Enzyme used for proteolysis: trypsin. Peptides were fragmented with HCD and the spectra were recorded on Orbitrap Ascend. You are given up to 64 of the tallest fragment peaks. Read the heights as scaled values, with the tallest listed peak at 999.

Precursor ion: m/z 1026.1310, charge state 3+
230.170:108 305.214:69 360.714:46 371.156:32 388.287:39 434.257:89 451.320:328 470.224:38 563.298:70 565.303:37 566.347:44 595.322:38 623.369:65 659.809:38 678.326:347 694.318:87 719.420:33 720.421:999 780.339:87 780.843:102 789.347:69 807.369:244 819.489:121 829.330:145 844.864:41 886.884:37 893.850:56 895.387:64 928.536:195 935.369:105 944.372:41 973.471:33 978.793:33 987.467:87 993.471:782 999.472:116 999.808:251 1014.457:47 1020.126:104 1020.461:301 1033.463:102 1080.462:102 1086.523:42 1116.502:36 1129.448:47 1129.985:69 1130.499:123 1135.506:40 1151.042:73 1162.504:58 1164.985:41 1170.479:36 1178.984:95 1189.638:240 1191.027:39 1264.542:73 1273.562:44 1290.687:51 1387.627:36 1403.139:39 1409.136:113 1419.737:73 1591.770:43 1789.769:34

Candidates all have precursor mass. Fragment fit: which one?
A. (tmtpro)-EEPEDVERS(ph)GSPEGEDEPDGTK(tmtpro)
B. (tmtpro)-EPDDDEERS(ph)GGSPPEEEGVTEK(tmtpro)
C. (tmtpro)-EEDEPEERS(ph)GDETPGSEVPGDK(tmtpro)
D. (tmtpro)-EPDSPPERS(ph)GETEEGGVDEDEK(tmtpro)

(tmtpro)-EEDEPEERS(ph)GDETPGSEVPGDK(tmtpro) (C). For the b and y ions, the match counts are 3 for A, 3 for B, 24 for C and 3 for D.

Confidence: 0.99
Fragment assignments: 720.42 is y4+, 993.47 is precursor-H3PO4+++, 678.33 is b3+, 451.32 is y1+, 1020.46 is precursor-NH3+++, 807.37 is b4+, 1189.64 is y9+, 829.33 is b11++, 819.49 is y5+, 935.37 is b13-H2O++, 1020.13 is precursor-H2O+++, 780.84 is b11-H3PO4++ M+1, 1033.46 is b6+, 1080.46 is b17-H3PO4++, 1178.98 is b18++, 434.26 is b1+, 694.32 is b9-H3PO4++, 780.34 is b11-H3PO4++, 1264.54 is b21-H3PO4++, 1151.04 is y19-H3PO4++, 1419.74 is y11+, 563.30 is b2+, 305.21 is intact tag, 1129.99 is b18-H3PO4++, 623.37 is y3+, 895.39 is b13-H3PO4++, 1162.50 is b7+, 893.85 is b12++, 1290.69 is y10+, 1129.45 is b17++, 360.71 is y4++, 566.35 is y2+, 1591.77 is y13+, 1086.52 is y18-H3PO4++, 844.86 is b12-H3PO4++, 944.37 is b13++, 1135.51 is y18++, 1191.03 is y19-H2O++, 470.22 is internal PGSEV, 659.81 is b8++, 595.32 is y9++, 1387.63 is b9-H3PO4+, 1170.48 is b18-NH3++, 1789.77 is b13-H3PO4+, 973.47 is y16-H3PO4++, 371.16 is internal PGSE